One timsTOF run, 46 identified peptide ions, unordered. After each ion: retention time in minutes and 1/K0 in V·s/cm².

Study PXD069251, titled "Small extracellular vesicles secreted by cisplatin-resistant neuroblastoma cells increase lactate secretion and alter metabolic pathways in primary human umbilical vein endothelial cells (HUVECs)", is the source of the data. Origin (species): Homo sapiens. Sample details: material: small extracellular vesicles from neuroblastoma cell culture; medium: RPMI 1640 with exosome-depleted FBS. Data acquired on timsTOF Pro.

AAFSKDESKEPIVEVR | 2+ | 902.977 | 18.4 min | 1.133
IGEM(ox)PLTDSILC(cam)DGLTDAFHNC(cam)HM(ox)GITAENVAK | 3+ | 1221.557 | 44.3 min | 1.129
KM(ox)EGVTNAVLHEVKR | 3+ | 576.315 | 15.2 min | 0.872
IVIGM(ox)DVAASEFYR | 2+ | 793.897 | 36.4 min | 1.034
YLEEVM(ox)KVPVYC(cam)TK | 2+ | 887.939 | 26.1 min | 1.131
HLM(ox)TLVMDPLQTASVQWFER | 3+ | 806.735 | 50.3 min | 1.048
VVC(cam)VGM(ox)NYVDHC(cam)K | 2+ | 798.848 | 15.8 min | 1.066
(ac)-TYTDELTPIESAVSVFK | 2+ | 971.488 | 56.6 min | 1.164
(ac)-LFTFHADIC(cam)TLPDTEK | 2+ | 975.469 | 47.8 min | 1.174
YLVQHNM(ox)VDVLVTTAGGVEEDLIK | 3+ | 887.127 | 47.5 min | 1.134
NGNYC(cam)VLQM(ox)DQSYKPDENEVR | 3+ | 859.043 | 23.9 min | 0.940
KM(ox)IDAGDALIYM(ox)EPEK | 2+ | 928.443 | 25.5 min | 1.089
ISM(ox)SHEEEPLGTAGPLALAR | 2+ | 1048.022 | 31.5 min | 1.217
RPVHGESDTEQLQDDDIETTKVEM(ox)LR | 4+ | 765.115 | 22.7 min | 0.971
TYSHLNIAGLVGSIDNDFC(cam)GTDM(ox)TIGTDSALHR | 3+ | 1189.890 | 48.3 min | 1.090
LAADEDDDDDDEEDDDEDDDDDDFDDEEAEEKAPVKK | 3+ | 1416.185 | 23.0 min | 1.088
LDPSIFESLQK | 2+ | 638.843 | 39.8 min | 0.926
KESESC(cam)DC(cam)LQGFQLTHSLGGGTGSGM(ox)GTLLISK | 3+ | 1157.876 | 37.1 min | 1.088
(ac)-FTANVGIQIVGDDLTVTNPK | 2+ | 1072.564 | 53.0 min | 1.207
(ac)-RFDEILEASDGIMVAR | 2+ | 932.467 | 47.0 min | 1.139
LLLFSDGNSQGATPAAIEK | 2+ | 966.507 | 39.1 min | 1.162
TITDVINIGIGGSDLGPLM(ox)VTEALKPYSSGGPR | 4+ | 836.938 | 54.0 min | 1.100
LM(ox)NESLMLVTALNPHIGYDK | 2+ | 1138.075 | 44.9 min | 1.351
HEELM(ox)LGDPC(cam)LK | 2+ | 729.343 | 24.3 min | 0.994
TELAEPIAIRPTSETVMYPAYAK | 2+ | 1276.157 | 38.2 min | 1.303
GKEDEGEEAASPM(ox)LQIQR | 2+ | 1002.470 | 19.2 min | 1.132
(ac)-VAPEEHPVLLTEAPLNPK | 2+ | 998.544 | 37.4 min | 1.206
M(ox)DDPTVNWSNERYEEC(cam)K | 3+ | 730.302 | 21.9 min | 0.872
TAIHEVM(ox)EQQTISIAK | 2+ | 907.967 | 21.2 min | 1.112
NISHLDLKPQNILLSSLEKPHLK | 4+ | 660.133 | 36.6 min | 0.949
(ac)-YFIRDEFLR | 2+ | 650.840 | 44.4 min | 0.966
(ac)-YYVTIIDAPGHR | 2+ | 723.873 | 39.2 min | 1.061
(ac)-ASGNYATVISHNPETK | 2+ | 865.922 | 19.6 min | 1.147
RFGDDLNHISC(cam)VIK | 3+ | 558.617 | 28.8 min | 0.876
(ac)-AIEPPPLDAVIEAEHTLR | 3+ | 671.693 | 49.9 min | 0.988
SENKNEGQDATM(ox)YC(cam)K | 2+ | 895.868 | 9.2 min | 1.054
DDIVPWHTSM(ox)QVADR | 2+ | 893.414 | 27.9 min | 1.088
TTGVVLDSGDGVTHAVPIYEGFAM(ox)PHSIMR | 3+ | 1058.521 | 40.7 min | 1.262
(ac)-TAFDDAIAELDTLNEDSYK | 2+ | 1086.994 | 53.7 min | 1.184
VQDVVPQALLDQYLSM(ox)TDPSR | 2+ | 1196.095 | 51.2 min | 1.261
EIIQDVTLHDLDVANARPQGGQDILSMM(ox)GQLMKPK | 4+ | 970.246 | 43.4 min | 1.153
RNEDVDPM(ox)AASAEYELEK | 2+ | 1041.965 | 22.7 min | 1.166
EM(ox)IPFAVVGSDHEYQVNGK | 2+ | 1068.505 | 32.5 min | 1.194
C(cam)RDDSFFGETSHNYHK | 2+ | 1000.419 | 13.8 min | 1.121
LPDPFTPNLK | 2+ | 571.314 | 35.7 min | 0.853
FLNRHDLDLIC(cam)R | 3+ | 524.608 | 27.8 min | 0.807